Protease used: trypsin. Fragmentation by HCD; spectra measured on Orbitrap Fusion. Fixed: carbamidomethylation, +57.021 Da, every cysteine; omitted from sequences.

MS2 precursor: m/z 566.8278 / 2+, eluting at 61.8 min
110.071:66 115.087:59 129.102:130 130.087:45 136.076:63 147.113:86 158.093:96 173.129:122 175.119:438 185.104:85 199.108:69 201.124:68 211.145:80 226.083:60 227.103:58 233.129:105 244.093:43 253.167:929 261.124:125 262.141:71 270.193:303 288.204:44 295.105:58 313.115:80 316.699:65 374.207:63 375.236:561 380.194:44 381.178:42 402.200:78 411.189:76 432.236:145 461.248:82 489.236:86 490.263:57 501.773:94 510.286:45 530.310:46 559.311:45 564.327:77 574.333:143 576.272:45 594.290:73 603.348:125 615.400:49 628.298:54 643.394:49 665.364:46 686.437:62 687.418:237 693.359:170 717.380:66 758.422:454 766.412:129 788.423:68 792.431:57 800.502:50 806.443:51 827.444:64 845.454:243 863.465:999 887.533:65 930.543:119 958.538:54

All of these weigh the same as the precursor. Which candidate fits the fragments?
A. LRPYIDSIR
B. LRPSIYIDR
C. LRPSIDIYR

The peptide is LRPYIDSIR (A).

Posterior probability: 99%
Fragment ions:
mz,ion
136.076,Imm-Y
158.093,y1-NH3
173.129,int(SI-CO)
175.119,y1
201.124,int(SI)
233.129,int(PY-CO)
253.167,b2-NH3
261.124,int(PY)
270.193,b2
288.204,y2
374.207,int(PYI)
375.236,y3
432.236,y7^2
489.236,int(PYID)
490.263,y4
501.773,y8-NH3^2
510.286,y8^2
530.310,b4
576.272,int(PYIDS)
603.348,y5
615.400,a5
643.394,b5
758.422,b6
766.412,y6
827.444,b7-H2O
845.454,b7
863.465,y7
930.543,a8
958.538,b8